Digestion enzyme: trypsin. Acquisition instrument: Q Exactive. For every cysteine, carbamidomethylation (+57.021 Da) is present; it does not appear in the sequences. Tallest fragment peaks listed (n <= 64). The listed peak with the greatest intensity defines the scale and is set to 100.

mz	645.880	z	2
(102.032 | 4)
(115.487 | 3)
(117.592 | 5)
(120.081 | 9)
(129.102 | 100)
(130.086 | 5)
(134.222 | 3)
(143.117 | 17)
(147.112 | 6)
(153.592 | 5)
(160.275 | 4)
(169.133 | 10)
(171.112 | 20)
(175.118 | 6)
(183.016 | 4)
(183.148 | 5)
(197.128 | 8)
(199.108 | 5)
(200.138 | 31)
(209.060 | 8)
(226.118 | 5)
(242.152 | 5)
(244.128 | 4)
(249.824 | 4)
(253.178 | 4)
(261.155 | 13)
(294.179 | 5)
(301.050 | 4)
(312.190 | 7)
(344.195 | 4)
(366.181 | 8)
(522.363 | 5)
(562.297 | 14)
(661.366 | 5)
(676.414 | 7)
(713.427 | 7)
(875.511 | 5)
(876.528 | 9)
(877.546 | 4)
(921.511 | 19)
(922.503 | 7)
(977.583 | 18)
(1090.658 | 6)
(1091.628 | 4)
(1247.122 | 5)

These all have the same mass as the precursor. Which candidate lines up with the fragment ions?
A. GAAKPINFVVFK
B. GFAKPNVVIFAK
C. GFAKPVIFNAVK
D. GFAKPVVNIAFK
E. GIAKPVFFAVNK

E, i.e. GIAKPVFFAVNK. Counting the matched b and y ions gives 2 for A, 1 for B, 2 for C, 2 for D and 6 for E.

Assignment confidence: 99%
Annotation: imm. F 120.081, y1-18 129.102, y1-17 130.086, a2 143.117, y1 147.112, b2 171.112, b3 242.152, y2-17 244.128, y2 261.155, int(PVF) 344.195, int(FFA) 366.181, int(PVFFA) 562.297, int(PVFFAV) 661.366, b7 713.427, y8 921.511